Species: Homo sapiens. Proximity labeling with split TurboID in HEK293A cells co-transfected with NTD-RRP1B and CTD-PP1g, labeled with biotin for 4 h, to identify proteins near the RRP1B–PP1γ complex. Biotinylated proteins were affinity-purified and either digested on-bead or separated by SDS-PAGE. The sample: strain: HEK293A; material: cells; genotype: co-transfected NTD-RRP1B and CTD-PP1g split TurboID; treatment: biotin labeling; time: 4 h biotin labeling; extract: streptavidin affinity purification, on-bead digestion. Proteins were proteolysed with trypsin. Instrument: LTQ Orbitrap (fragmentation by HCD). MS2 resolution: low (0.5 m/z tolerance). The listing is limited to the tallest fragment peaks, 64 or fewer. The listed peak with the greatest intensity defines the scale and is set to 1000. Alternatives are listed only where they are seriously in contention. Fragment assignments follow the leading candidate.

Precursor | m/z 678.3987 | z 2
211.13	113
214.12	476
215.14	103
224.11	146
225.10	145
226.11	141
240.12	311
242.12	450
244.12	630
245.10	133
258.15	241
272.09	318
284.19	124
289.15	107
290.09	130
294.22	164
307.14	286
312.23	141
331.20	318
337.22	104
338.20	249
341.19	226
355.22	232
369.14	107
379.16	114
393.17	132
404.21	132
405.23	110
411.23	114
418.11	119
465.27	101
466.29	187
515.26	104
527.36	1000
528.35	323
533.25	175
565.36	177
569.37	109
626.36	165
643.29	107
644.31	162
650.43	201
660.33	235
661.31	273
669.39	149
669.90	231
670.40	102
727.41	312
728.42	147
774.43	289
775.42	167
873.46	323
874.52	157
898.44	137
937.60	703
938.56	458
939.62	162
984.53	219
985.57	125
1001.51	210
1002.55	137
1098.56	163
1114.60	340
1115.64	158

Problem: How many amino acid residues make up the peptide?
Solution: 11 amino acid residues.

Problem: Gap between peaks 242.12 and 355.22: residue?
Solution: The spacing of 113.10 matches leucine or isoleucine (L/I), whose residue mass is 113.08.

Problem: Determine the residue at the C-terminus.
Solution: That is lysine (K).

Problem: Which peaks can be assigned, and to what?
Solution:
| m/z | ion |
|---|---|
| 214.12 | a2 |
| 224.11 | b2-H2O |
| 242.12 | b2 |
| 258.15 | y2-H2O |
| 331.20 | y5(2+) |
| 337.22 | b3-H2O |
| 338.20 | b3-NH3 |
| 355.22 | b3 |
| 404.21 | y3 |
| 465.27 | b4-H2O |
| 466.29 | b4-NH3 |
| 515.26 | y4-H2O |
| 533.25 | y4 |
| 565.36 | b5-NH3 |
| 643.29 | y5-H2O |
| 644.31 | y5-NH3 |
| 661.31 | y5 |
| 669.39 | parent-H2O(2+) |
| 774.43 | y6 |
| 775.42 | y6 iso1 |
| 873.46 | y7 |
| 874.52 | y7 iso1 |
| 984.53 | y8-NH3 |
| 985.57 | y8-NH3 iso1 |
| 1001.51 | y8 |
| 1002.55 | y8 iso1 |
| 1114.60 | y9 |
| 1115.64 | y9 iso1 |

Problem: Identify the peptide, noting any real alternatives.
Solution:
1. QLLQVIQEKEK [secure]

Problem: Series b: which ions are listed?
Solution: b2 and b3.

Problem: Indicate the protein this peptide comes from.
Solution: ESF1 homolog (ESF1, Q9H501), residues 584 to 594.